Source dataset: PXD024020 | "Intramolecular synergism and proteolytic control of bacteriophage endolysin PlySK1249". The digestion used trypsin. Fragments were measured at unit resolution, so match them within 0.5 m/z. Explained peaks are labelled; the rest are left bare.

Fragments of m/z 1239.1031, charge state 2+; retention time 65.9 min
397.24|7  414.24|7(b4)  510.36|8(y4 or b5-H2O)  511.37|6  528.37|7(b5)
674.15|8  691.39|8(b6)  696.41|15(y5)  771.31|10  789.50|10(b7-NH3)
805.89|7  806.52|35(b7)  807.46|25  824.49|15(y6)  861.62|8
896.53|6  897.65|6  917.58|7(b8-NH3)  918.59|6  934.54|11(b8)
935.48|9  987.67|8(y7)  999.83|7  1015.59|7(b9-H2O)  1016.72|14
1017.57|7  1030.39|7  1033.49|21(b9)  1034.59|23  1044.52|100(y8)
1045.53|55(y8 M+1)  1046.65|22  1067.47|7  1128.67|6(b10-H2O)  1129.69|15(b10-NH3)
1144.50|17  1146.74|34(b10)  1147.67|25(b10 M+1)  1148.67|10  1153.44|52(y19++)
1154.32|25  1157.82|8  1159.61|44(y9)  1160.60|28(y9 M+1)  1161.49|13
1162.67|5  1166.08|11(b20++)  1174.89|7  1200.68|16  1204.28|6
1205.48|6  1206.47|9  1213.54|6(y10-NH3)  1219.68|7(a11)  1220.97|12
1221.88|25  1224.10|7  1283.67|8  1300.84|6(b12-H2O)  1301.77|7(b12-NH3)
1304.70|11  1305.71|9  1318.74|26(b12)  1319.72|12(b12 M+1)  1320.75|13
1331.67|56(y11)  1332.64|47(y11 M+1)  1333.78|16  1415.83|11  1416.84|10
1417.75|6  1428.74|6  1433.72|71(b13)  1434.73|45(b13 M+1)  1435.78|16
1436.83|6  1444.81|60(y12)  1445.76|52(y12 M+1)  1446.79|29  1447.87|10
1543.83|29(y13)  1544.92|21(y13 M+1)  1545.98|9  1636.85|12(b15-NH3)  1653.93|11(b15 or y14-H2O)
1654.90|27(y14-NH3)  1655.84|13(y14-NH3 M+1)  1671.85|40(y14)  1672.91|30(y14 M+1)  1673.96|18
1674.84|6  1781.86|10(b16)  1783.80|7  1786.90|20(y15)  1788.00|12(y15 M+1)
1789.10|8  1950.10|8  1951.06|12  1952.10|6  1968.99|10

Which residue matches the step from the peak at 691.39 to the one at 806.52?
A difference of 115.13 is observed; it matches aspartate (D), residue mass 115.03.

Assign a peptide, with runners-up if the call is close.
1. GDKINYDQVLTADGYQWISYK [very strong]

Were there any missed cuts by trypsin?
The count is 1, after K3.

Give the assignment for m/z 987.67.
The signal at m/z 987.67 is annotated y7: the last 7 residues (YQWISYK), charge 1+.

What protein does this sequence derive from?
C3-binding GBS surface protein (gbcA, Q5YLN9, Streptococcus agalactiae), residues 428 to 448 (not unique: other genes encoding it, 5).